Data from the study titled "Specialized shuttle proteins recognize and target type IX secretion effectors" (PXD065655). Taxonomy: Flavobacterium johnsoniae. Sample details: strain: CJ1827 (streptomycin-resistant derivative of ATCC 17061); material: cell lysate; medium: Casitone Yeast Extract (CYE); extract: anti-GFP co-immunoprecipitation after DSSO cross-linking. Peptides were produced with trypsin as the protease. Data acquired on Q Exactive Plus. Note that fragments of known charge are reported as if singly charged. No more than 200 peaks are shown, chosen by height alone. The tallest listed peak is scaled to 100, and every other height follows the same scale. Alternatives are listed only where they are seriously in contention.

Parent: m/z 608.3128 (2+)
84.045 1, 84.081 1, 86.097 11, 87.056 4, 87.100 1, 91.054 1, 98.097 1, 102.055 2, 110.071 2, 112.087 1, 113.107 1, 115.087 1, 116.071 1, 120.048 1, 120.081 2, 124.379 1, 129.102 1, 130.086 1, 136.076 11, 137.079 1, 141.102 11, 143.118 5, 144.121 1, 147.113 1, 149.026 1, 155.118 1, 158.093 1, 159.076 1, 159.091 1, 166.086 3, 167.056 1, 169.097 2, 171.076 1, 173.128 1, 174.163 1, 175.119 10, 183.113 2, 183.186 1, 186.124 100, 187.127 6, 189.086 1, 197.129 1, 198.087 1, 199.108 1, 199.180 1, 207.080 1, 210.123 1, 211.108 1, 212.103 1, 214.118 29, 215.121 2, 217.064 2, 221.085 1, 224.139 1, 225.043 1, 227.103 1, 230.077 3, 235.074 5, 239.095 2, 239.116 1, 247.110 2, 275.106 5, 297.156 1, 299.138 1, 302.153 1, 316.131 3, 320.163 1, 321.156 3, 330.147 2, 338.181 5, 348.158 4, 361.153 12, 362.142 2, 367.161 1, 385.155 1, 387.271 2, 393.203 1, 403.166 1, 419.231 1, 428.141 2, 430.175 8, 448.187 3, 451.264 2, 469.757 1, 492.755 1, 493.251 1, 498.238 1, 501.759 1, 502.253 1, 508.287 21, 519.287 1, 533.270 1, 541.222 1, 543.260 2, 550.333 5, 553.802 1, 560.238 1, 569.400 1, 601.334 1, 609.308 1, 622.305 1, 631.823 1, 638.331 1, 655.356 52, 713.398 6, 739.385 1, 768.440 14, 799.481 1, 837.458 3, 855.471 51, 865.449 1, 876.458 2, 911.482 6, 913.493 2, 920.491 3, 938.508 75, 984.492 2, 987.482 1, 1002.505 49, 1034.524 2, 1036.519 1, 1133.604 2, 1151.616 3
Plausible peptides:
1. (+57.02)-GVM(+15.99)SIFGLYR, probability 0.70
Interpreted peaks: 186.124: a(2), 938.508: y(8)-CH4SO, 655.356: y(5), 855.471: y(7), 1002.505: y(8), 214.118: b(2), 508.287: y(4), 768.440: y(6), 361.153: b(3), 86.097: imm. L/I, 136.076: imm. Y, 175.119: y(1), 430.175: b(4)-H2O, 187.127: a(2) isotope, 338.181: y(2), 235.074: int M(+15.99)S, 348.158: int M(+15.99)SI, 87.056: a(1), 837.458: y(7)-H2O, 448.187: b(4), 321.156: y(2)-NH3, 543.260: b(5)-H2O, 984.492: y(8)-H2O, 330.147: int M(+15.99)SI-H2O, 451.264: y(3), 120.081: imm. F, 215.121: b(2) isotope, 247.110: int VM(+15.99), 217.064: int M(+15.99)S-H2O, 419.231: y(7)-H2O²⁺, 158.093: y(1)-NH3, 207.080: int M(+15.99)S-CO, 469.757: y(8)-CH4SO²⁺, 638.331: y(5)-NH3, 501.759: y(8)²⁺, 137.079: imm. Y isotope, 297.156: b(3)-CH4SO, 492.755: y(8)-H2O²⁺, 87.100: imm. L/I isotope, 112.087: imm. R-NH3